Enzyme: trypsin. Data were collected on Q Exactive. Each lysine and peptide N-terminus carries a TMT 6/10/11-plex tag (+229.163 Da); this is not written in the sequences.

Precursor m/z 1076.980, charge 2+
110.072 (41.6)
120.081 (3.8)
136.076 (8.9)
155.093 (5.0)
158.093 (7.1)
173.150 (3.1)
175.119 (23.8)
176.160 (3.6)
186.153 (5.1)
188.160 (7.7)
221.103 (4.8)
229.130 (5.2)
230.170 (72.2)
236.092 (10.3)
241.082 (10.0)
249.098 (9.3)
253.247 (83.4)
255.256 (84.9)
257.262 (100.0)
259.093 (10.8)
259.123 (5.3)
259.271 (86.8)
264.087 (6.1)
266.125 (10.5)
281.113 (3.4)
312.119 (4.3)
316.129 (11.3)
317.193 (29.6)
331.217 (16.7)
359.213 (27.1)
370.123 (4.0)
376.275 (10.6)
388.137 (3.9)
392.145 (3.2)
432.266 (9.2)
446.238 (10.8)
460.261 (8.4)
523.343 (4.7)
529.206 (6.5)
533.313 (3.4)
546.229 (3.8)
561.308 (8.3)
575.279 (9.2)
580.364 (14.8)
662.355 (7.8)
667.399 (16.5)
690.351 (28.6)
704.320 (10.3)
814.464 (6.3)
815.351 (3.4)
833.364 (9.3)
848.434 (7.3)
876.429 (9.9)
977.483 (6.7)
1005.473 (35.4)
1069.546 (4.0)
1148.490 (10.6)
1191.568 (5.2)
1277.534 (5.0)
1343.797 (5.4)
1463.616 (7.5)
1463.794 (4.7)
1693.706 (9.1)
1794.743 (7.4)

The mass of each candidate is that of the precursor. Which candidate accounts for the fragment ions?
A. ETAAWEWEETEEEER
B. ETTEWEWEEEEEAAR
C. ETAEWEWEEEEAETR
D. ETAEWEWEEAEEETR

Answer: B

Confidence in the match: secure, 99%
Fragment annotation: 158.093 is y1-NH3, 175.119 is y1, 229.130 is y2-NH3, 230.170 is tag ion, 317.193 is y3, 331.217 is a1, 359.213 is b1, 370.123 is int(EEE-H2O), 388.137 is int(EEE), 432.266 is a2, 446.238 is y4, 460.261 is b2, 533.313 is a3, 561.308 is b3, 575.279 is y5, 662.355 is a4, 690.351 is b4, 704.320 is y6, 815.351 is y7-H2O, 833.364 is y7, 848.434 is a5, 876.429 is b5, 977.483 is a6, 1005.473 is b6, 1148.490 is y9, 1277.534 is y10, 1463.616 is y11, 1693.706 is y13, 1794.743 is y14